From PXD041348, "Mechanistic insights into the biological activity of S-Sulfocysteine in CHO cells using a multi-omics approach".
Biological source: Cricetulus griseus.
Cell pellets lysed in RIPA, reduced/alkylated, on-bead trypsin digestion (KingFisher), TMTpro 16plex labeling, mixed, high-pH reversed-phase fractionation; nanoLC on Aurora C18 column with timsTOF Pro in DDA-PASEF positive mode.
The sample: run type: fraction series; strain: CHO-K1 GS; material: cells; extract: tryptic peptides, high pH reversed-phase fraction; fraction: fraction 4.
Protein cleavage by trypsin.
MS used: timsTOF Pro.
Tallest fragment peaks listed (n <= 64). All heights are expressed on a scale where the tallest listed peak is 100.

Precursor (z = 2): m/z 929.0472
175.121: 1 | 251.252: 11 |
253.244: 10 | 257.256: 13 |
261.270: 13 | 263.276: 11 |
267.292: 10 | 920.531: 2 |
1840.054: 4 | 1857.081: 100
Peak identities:
175.121 y1
920.531 parent-NH3++
1857.081 parent
Best match: [TMTpro]-FQSLNAEVGK[TMTpro]R (tentative, 60%)